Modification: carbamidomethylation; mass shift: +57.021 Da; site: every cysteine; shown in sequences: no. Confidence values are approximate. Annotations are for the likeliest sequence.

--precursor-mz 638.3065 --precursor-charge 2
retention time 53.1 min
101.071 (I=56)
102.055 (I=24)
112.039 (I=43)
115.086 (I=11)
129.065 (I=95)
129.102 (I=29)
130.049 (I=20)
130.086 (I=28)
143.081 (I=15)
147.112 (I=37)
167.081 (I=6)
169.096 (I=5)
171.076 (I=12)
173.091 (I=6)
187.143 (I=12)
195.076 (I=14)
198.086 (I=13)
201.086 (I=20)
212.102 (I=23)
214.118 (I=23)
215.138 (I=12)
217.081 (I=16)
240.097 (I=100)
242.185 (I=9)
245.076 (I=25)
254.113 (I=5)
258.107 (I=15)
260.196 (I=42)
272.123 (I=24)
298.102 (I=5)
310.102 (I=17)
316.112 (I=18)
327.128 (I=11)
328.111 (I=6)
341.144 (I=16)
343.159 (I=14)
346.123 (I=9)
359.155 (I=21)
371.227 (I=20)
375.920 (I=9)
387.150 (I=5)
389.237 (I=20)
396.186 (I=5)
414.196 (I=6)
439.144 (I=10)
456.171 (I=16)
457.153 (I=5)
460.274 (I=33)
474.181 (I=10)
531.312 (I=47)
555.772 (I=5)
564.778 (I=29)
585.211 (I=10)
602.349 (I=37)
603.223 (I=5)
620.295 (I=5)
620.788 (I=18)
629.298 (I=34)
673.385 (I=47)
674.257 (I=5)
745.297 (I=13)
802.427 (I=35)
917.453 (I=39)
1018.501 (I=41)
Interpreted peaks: y1 +K at 147.11; y2 +L at 260.20; y3 +E at 389.24; y4 +A at 460.27; y5 +A at 531.31; y6 +A at 602.35; y7 +A at 673.39; y8 +E at 802.43; y9 +D at 917.45; y10 +T at 1018.50; b1 +[+42.0106]-S at 130.05; b2 +Q at 258.11; b3 +T at 359.16; b4 +D at 474.18; b5 +E at 603.22; b6 +A at 674.26; b7 +A at 745.30; y1-18 at 129.10; y1-17 at 130.09; y2-18 at 242.19; y3-18 at 371.23; y11-18^2 at 564.78; b2-18 at 240.10; b3-18 at 341.14; b4-18 at 456.17; b4-17 at 457.15; b5-18 at 585.21; a1 at 102.06; prec-18^2 at 629.30; AA-28 internal at 115.09; AA internal at 143.08; EA-28 internal at 173.09; EA internal at 201.09; AAA internal at 214.12; TD internal at 217.08; DE internal at 245.08; EAA-18 internal at 254.11; EAA internal at 272.12; DEA-18 internal at 298.10; DEA internal at 316.11; TDE-18 internal at 328.11; EAAA internal at 343.16; TDE internal at 346.12; DEAA internal at 387.15; imm(Q) at 101.07
Rank 1: [+42.0106]-SQTDEAAAAELK
Probability: 99%
Alternatives: none close
Chemical formula: C52H86N14O23
Calculated mass: 1274.5990 Da
Error: -0.5 ppm
Explained intensity: 76%
Cleavages seen: 11 of 11
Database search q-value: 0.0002
Protein match: 40S ribosomal protein S15 (bma-rps-15, A0A0J9Y5J8)
Species: Brugia malayi
Neutral mass: 1274.598 Da

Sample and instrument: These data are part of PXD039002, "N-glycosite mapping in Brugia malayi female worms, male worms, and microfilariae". The analysed material came from Brugia malayi. The protein sample was treated with trypsin for digestion. Fragmentation: HCD; instrument: Q Exactive.